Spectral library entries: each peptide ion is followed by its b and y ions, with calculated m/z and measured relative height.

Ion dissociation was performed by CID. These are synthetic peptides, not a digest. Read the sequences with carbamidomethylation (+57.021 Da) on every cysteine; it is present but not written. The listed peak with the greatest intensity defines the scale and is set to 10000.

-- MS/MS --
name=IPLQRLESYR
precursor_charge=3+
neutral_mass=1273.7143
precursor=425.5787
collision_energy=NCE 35
mz|relative abundance|ion
169.595|6|y(2) 2+
175.119|66|y(1)
211.144|381|b(2)
213.111|30|y(3) 2+
277.632|2|y(4) 2+
304.698|49|b(5) 2+
324.228|38|b(3)
334.174|5|y(5) 2+
412.225|148|y(6) 2+
425.214|1|y(3)
425.761|1|b(7) 2+
452.287|20|b(4)
469.277|7|b(8) 2+
476.254|558|y(7) 2+
532.796|3665|y(8) 2+
550.809|17|b(9) 2+
554.257|73|y(4)
581.322|10000|y(9) 2+
608.388|25|b(5)
667.341|39|y(5)
721.472|2|b(6)

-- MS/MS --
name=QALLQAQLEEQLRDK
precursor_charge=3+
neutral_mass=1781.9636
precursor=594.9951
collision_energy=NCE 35
mz|relative abundance|ion
200.103|113|b(2)
209.624|17|y(3) 2+
262.140|35|y(2)
266.166|9|y(4) 2+
313.187|148|b(3)
330.195|78|y(5) 2+
394.717|207|y(6) 2+
418.241|98|y(3)
426.271|159|b(4)
459.238|209|y(7) 2+
515.780|372|y(8) 2+
554.330|46|b(5)
579.809|737|y(9) 2+
615.328|6777|y(10) 2+
659.383|67|y(5)
679.357|10000|y(11) 2+
735.899|3679|y(12) 2+
753.425|80|b(7)
761.423|392|b(13) 2+
788.426|96|y(6)
792.441|2849|y(13) 2+
818.936|464|b(14) 2+
827.960|136|y(14) 2+
866.509|11|b(8)
917.469|67|y(7)
1030.553|53|y(8)
1357.707|11|y(11)

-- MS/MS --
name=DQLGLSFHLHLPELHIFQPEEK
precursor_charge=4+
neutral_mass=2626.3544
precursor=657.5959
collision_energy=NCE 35
mz|relative abundance|ion
203.103|7|y(3) 2+
244.093|794|b(2)
276.155|90|y(2)
343.178|17|y(8) 3+
357.177|251|b(3)
383.533|25|b(10) 3+
389.193|20|y(6) 2+
405.198|12|y(3)
414.198|81|b(4)
421.228|20|b(11) 3+
423.887|18|y(10) 3+
445.735|61|y(7) 2+
453.579|39|b(12) 3+
456.238|17|y(11) 3+
493.933|51|y(12) 3+
496.593|24|b(13) 3+
502.251|119|y(4)
506.267|28|b(9) 2+
514.264|65|y(8) 2+
527.282|195|b(5)
534.288|17|b(14) 3+
539.619|78|y(13) 3+
570.806|615|y(9) 2+
574.796|123|b(10) 2+
577.314|80|y(14) 3+
614.314|166|b(6)
617.669|90|b(16) 3+
623.000|252|y(15) 3+
630.309|148|y(5)
631.338|250|b(11) 2+
635.327|139|y(10) 2+
666.691|22|b(17) 3+
672.023|242|y(16) 3+
679.864|33|b(12) 2+
683.854|184|y(11) 2+
701.034|1462|y(17) 3+
709.378|79|b(18) 3+
738.728|808|y(18) 3+
740.396|155|y(12) 2+
741.729|84|b(19) 3+
744.386|406|b(13) 2+
757.736|117|y(19) 3+
761.383|44|b(7)
777.378|218|y(6)
784.743|251|b(20) 3+
795.430|10000|y(20) 3+
800.928|87|b(14) 2+
808.925|185|y(13) 2+
838.116|34|y(21) 3+
865.467|142|y(14) 2+
869.457|152|b(15) 2+
890.462|152|y(7)
898.442|29|b(8)
999.533|35|b(17) 2+
1007.531|27|y(16) 2+
1011.526|8|b(9)
1027.521|48|y(8)
1051.047|24|y(17) 2+
1063.563|69|b(18) 2+
1107.589|5|y(18) 2+
1140.605|23|y(9)
1241.132|2|b(21) 2+
1261.669|6|b(11)
1269.647|2|y(10)
1366.700|17|y(11)
1479.784|1|y(12)

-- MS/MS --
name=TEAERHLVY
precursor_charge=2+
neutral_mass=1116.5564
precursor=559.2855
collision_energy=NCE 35
mz|relative abundance|ion
182.081|151|y(1)
231.098|344|b(2)
281.150|517|y(2)
302.135|110|b(3)
344.200|16|y(5) 2+
362.672|363|b(6) 2+
394.234|59|y(3)
419.214|4434|b(7) 2+
431.177|106|b(4)
444.240|709|y(7) 2+
468.749|10000|b(8) 2+
508.762|166|y(8) 2+
531.293|146|y(4)
587.278|171|b(5)
687.394|310|y(5)
724.337|818|b(6)
816.436|145|y(6)
837.421|1382|b(7)
887.473|671|y(7)
936.490|187|b(8)

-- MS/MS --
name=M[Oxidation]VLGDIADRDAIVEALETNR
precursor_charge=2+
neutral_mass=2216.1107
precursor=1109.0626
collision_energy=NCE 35
mz|relative abundance|ion
360.195|76|b(3)
390.210|569|y(3)
417.217|8|b(4)
519.252|202|y(4)
532.244|159|b(5)
587.282|57|b(11) 2+
632.336|232|y(5)
645.328|189|b(6)
693.870|6519|y(12) 2+
703.373|1594|y(6)
716.365|104|b(7)
751.384|232|y(13) 2+
757.880|107|b(14) 2+
786.902|147|y(14) 2+
793.398|39|b(15) 2+
831.392|812|b(8)
832.416|730|y(7)
843.444|10000|y(15) 2+
900.958|491|y(16) 2+
914.461|195|b(17) 2+
931.484|840|y(8)
964.985|137|b(18) 2+
986.011|213|y(18) 2+
987.493|162|b(9)
1022.007|106|b(19) 2+
1035.545|414|y(19) 2+
1044.568|323|y(9)
1102.520|279|b(10)
1115.605|1923|y(10)
1173.557|120|b(11)
1230.632|620|y(11)
1286.641|338|b(12)
1385.709|209|b(13)
1386.734|2000|y(12)
1501.760|48|y(13)
1514.752|775|b(14)
1572.798|62|y(14)
1585.789|87|b(15)
1698.873|139|b(16)
1800.909|9|y(16)
1827.916|305|b(17)
1857.930|10|y(17)
1928.963|11|b(18)

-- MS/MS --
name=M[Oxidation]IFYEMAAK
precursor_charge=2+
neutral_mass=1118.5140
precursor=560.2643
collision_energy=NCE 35
mz|relative abundance|ion
210.617|3|y(4) 2+
218.150|178|y(2)
261.127|1414|b(2)
275.139|44|y(5) 2+
289.187|232|y(3)
356.670|48|y(6) 2+
408.195|2245|b(3)
420.228|630|y(4)
430.205|301|y(7) 2+
486.747|332|y(8) 2+
549.270|979|y(5)
571.258|121|b(4)
700.301|285|b(5)
712.333|3762|y(6)
831.342|160|b(6)
859.402|10000|y(7)
902.379|1246|b(7)
972.486|392|y(8)
973.416|508|b(8)

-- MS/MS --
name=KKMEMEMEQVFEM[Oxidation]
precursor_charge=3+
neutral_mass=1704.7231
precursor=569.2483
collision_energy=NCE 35
mz|relative abundance|ion
166.053|328|y(1)
257.197|45|b(2)
259.144|278|b(4) 2+
295.096|531|y(2)
324.664|61|b(5) 2+
388.238|50|b(3)
389.185|177|b(6) 2+
442.164|1032|y(3)
454.706|329|b(7) 2+
517.280|139|b(4)
519.227|420|b(8) 2+
541.233|1103|y(4)
583.256|614|b(9) 2+
632.790|4121|b(10) 2+
648.321|146|b(5)
669.291|195|y(5)
706.325|6240|b(11) 2+
770.846|10000|b(12) 2+
777.363|98|b(6)
789.321|261|y(12) 2+
798.334|122|y(6)
908.404|55|b(7)
929.374|70|y(7)
1037.446|30|b(8)
1058.417|25|y(8)
1165.505|6|b(9)
1189.457|2|y(9)
1264.573|9|b(10)
1318.500|2|y(10)

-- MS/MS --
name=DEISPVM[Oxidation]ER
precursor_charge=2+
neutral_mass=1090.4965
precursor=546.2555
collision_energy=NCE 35
mz|relative abundance|ion
175.119|47|y(1)
245.077|3306|b(2)
275.636|3|y(4) 2+
304.162|187|y(2)
324.163|911|y(5) 2+
358.161|2522|b(3)
367.679|318|y(6) 2+
424.221|3494|y(7) 2+
445.193|2664|b(4)
451.197|253|y(3)
488.742|91|y(8) 2+
550.265|16|y(4)
641.314|138|b(6)
647.318|5566|y(5)
734.350|10000|y(6)
788.349|147|b(7)
847.434|1792|y(7)
917.392|62|b(8)
976.477|2|y(8)

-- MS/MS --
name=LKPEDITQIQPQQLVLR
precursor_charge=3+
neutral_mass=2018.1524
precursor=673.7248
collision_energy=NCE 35
mz|relative abundance|ion
242.186|876|b(2)
288.203|469|y(2)
339.239|48|b(3)
378.740|29|y(6) 2+
387.271|436|y(3)
399.224|76|b(7) 2+
427.266|3972|y(7) 2+
463.253|416|b(8) 2+
468.282|62|b(4)
491.296|423|y(8) 2+
500.355|376|y(4)
519.795|523|b(9) 2+
547.838|448|y(9) 2+
583.824|2311|b(10) 2+
611.867|278|y(10) 2+
628.414|770|y(5)
632.351|102|b(11) 2+
662.391|653|y(11) 2+
696.380|646|b(12) 2+
696.393|646|b(6)
718.933|106|y(12) 2+
756.473|237|y(6)
760.409|189|b(13) 2+
776.446|101|y(13) 2+
797.440|981|b(7)
816.951|320|b(14) 2+
840.968|10|y(14) 2+
853.525|10000|y(7)
866.486|405|b(15) 2+
889.494|1807|y(15) 2+
925.499|2283|b(8)
981.584|1367|y(8)
1038.583|1888|b(9)
1094.668|183|y(9)
1166.642|1650|b(10)
1263.694|18|b(11)
1436.858|7|y(12)